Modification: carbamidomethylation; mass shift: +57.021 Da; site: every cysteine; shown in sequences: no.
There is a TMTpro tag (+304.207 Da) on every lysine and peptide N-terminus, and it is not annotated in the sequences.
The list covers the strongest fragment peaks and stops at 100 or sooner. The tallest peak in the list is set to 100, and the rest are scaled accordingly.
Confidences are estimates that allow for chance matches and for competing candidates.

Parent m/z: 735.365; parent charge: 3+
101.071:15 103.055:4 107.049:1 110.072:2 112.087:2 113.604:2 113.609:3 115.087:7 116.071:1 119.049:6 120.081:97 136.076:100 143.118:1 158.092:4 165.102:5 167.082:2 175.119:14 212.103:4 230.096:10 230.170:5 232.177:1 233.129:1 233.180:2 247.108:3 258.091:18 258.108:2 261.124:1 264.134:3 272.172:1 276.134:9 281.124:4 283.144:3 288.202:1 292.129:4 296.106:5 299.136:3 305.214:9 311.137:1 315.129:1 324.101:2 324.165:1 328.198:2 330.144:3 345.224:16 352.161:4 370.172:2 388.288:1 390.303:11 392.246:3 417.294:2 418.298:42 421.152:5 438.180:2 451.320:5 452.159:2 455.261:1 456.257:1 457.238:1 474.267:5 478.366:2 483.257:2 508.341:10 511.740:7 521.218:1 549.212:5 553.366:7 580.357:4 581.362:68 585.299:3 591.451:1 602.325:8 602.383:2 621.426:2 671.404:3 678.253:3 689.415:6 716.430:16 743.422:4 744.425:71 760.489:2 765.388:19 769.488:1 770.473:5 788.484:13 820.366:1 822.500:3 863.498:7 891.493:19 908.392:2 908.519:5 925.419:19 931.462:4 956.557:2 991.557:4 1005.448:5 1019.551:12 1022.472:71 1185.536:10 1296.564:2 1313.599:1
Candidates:
1. LYYFQYPCYQEGLR - 0.99
Chemical formula: C98[13C]7H147N21[15N]2O27S
Theoretical neutral mass: 2203.0733 Da
Backbone bonds with an ion: 13 of 13
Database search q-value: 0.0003
Protein: DNA dC->dU-editing enzyme APOBEC-3C (APOBEC3C, Q9NRW3)
Measured neutral mass: 2203.073 Da
Fragment ions: 101.071 = Q immonium; 112.087 = R-NH3 immonium; 120.081 = F immonium; 136.076 = Y immonium; 158.092 = y1-NH3; 175.119 = y1; 230.096 = internal PC-CO; 233.129 = internal YP-CO; 258.091 = internal PC; 258.108 = internal QE; 261.124 = internal YP; 264.134 = internal QY-CO; 276.134 = internal FQ; 283.144 = internal YF-CO; 288.202 = y2; 292.129 = internal QY; 296.106 = internal CY-CO; 305.214 = whole tag; 311.137 = internal YF; 315.129 = internal QEG; 324.101 = internal CY; 328.198 = y3-NH3; 345.224 = y3; 390.303 = a1; 418.298 = b1; 421.152 = internal YPC; 452.159 = internal CYQ; 456.257 = y4-H2O; 457.238 = y4-NH3; 474.267 = y4; 511.740 = y8 2+; 549.212 = internal QYPC; 553.366 = a2; 581.362 = b2; 585.299 = y5-NH3; 602.325 = y5; 678.253 = internal PCYQE; 716.430 = a3; 744.425 = b3; 765.388 = y6; 863.498 = a4; 891.493 = b4; 908.392 = y7-NH3; 925.419 = y7; 991.557 = a5; 1005.448 = y8-NH3; 1019.551 = b5; 1022.472 = y8; 1185.536 = y9; 1296.564 = y10-NH3; 1313.599 = y10
Looks chimeric with: SPISVPGGSALISNLGK (3+), giving 451.320 = y1; 508.341 = y2; 602.383 = b3; 621.426 = y3; 689.415 = b4; 788.484 = b5; 822.500 = y5

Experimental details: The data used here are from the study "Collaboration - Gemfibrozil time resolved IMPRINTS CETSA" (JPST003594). Sample: Homo sapiens. Experimental condition: strain: PC3; fraction: 18. Digestion: trypsin. Instrument: Q Exactive, HCD.